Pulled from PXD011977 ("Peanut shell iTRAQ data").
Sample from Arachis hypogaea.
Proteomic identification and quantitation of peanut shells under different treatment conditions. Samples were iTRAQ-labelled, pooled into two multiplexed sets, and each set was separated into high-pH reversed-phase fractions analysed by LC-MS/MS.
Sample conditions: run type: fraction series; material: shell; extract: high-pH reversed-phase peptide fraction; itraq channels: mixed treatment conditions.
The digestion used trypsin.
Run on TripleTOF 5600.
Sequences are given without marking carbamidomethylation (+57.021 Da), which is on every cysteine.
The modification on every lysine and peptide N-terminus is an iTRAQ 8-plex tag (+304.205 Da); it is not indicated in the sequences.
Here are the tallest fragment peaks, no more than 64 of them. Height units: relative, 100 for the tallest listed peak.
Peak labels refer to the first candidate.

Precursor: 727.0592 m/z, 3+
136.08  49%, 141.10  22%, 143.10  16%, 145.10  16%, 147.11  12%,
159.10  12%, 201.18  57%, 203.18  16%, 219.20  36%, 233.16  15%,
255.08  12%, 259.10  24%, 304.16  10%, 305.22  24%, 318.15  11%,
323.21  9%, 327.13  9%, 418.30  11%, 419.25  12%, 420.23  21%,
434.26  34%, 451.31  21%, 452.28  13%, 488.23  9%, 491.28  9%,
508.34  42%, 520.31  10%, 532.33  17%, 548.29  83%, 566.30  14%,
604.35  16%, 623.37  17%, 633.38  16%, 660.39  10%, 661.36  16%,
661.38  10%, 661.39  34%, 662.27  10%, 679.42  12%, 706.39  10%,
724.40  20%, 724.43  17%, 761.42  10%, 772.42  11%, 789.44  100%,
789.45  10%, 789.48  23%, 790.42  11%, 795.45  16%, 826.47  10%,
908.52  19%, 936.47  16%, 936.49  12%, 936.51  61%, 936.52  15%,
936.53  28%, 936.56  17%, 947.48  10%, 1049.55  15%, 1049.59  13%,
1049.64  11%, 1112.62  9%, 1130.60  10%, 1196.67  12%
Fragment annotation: 434.26 = b1, 451.31 = y1, 508.34 = y2, 520.31 = a2, 548.29 = b2, 623.37 = y3, 633.38 = a3, 661.38 = b3, 724.43 = y4, 772.42 = b4-NH3, 789.44 = b4, 795.45 = y5, 908.52 = a5, 936.51 = b5, 1049.59 = b6, 1130.60 = y8, 1196.67 = b7
Likeliest peptide: ENIQFIFSTATDGK 0.99
Modified residues: only the fixed ones | Matched intensity: 39% | Measured neutral mass: 2178.156 Da | Order taken from the database: S8-T9